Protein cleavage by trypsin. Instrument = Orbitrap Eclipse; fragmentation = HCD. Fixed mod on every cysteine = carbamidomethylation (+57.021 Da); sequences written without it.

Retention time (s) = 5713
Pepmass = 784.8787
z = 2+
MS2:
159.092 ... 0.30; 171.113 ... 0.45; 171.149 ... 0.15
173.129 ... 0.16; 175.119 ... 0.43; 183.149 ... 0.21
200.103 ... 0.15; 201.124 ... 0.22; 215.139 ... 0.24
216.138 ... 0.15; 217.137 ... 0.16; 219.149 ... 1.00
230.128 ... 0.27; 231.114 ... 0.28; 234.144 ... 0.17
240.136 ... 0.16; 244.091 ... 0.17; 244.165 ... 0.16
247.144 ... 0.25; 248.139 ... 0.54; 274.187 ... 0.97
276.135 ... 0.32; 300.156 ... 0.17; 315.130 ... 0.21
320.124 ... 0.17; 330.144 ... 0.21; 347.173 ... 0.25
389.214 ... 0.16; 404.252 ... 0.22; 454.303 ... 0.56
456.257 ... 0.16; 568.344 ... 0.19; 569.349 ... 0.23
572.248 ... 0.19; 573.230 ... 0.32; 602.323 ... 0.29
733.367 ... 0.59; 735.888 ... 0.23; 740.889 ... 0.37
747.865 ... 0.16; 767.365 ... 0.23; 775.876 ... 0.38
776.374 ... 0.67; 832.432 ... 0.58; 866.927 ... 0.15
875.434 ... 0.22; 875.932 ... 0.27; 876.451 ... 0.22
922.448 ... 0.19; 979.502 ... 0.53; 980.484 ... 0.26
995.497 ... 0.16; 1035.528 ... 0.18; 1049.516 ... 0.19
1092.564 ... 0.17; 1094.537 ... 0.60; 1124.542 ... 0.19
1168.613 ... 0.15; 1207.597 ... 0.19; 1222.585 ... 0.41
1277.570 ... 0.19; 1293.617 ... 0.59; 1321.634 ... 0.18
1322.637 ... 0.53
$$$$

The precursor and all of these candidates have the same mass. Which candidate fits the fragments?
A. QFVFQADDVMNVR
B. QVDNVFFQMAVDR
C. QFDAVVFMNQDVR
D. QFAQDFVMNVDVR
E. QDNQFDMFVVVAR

D.

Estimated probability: 99%
Fragment matches:
m/z 175.119: y1
m/z 200.103: int. AQ
m/z 219.149: int. FV-CO
m/z 231.114: int. VM
m/z 244.091: int. QD
m/z 247.144: int. FV
m/z 248.139: a2
m/z 274.187: y2
m/z 276.135: b2
m/z 315.130: int. AQD
m/z 330.144: b3-NH3
m/z 347.173: b3
m/z 389.214: y3
m/z 572.248: b5-H2O
m/z 573.230: b5-NH3
m/z 602.323: y5
m/z 733.367: y6
m/z 775.876: parent-H2O^2
m/z 776.374: parent-NH3^2
m/z 832.432: y7
m/z 979.502: y8
m/z 1094.537: y9
m/z 1222.585: y10
m/z 1277.570: b11-H2O
m/z 1293.617: y11